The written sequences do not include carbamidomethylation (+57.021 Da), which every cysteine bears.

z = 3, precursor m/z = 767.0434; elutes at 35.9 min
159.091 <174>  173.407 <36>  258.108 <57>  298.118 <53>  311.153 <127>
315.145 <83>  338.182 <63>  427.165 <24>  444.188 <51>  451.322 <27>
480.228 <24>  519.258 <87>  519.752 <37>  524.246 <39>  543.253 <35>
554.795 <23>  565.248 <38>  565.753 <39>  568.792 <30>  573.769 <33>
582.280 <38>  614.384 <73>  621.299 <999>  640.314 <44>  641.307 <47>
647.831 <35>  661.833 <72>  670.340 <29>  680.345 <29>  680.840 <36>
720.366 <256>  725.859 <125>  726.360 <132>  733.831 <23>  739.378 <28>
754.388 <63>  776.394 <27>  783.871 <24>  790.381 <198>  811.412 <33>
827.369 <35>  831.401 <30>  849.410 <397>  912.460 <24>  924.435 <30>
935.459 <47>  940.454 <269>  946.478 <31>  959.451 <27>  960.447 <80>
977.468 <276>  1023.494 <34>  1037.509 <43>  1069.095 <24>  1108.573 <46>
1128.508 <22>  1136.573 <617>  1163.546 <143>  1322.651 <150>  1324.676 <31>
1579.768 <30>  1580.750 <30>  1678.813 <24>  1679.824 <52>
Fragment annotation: 338.182 y2 | 524.246 y4 | 621.299 y5 | 311.153 y5^2+ | 720.366 y6 | 849.410 y7 | 977.468 y8 | 1163.546 y9 | 582.280 y9^2+ | 680.345 y11^2+ | 641.307 b6 | 754.388 b7 | 811.412 b8 | 940.454 b9 | 1037.509 b10 | 519.258 b10^2+ | 1136.573 b11 | 568.792 b11^2+ | 1322.651 b12 | 661.833 b12^2+ | 725.859 b13^2+ | 1579.768 b14 | 790.381 b14^2+ | 1678.813 b15 | 831.401 y7-18 | 959.451 y8-18 | 960.447 y8-17 | 480.228 y8-18^2+ | 573.769 y9-17^2+ | 912.460 a9 | 1108.573 a11 | 258.108 internal QE | 315.145 internal WQ | 444.188 internal WQE | 543.253 internal VWQE | 640.314 internal PVWQE | 739.378 internal PVWQEV | 159.091 immonium W | 680.840 y11^2+ isotope | 726.360 b13^2+ isotope
First choice: IGFGEHLGEPVWQEVPGEYR
Estimated confidence: confident, 99%
Mods: none; Calculated mass: 2298.1069 Da; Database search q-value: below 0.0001; Organism: Ferrimicrobium acidiphilum; Order taken from the database: I1-H6, G17-E18, Y19-R20

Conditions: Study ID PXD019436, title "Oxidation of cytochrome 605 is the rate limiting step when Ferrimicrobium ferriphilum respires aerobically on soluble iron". In terms of species, the sample is from Ferrimicrobium acidiphilum DSM 19497. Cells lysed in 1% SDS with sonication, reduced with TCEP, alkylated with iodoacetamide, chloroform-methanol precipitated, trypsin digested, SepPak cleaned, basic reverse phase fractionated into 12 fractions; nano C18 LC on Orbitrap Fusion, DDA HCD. Conditions of this sample: strain: DSM 19497; material: cells. Digested with trypsin. These are HCD spectra acquired on Orbitrap Fusion.